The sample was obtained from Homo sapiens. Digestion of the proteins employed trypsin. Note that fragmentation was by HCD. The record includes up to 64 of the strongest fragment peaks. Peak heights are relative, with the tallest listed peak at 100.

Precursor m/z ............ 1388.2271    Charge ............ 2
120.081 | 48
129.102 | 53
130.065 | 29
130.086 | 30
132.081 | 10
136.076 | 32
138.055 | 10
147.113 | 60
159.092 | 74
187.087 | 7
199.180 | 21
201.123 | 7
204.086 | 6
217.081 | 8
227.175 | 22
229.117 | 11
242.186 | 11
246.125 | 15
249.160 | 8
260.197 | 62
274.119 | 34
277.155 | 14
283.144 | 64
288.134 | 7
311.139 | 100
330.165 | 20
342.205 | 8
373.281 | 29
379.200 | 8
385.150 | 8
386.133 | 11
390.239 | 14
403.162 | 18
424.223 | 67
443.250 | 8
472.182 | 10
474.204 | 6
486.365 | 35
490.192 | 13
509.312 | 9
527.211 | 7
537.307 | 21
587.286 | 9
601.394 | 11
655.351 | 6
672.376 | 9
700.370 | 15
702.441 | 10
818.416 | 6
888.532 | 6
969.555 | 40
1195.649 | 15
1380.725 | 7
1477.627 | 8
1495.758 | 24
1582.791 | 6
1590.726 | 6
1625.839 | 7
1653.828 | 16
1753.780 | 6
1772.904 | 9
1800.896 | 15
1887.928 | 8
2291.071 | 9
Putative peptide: FYLLYIRPEGQDSAFSWTDLLLK
Confidence: secure
Mods: none; Elemental formula: C133H195N29O36; Monoisotopic mass: 2774.4320 Da; Share of listed intensity explained: 89%; Taxon: Homo sapiens; Neutral mass: 2774.440 Da; Order not shown by the fragments: F1-Y2, I6-R7, P8-E9, G10-Q11
Fragment assignments: y1 = 147.113 | y2 = 260.197 | y3 = 373.281 | y4 = 486.365 | y5 = 601.394 | y6 = 702.441 | b2 = 311.139 | b3 = 424.223 | b4 = 537.307 | b5 = 700.370 | b7 = 969.555 | b9 = 1195.649 | b11 = 1380.725 | b12 = 1495.758 | b13 = 1582.791 | b14 = 1653.828 | b15 = 1800.896 | b16 = 1887.928 | y1-H2O = 129.102 | y1-NH3 = 130.086 | y2-H2O = 242.186 | b14-H2O++ = 818.416 | a2 = 283.144 | a4 = 509.312 | a5 = 672.376 | a14 = 1625.839 | a15 = 1772.904 | int(LL-CO) = 199.180 | int(DL-CO) = 201.123 | int(TD) = 217.081 | int(LL) = 227.175 | int(DL) = 229.117 | int(SW-CO) = 246.125 | int(YL-CO) = 249.160 | int(SW) = 274.119 | int(YL) = 277.155 | int(WT) = 288.134 | int(TDL) = 330.165 | int(DLL) = 342.205 | int(WTD-H2O) = 385.150 | int(YLL) = 390.239 | int(WTD) = 403.162 | int(TDLL) = 443.250 | int(SWTD) = 490.192 | int(PEGQD) = 527.211 | immonium F = 120.081 | immonium Y = 136.076 | immonium W = 159.092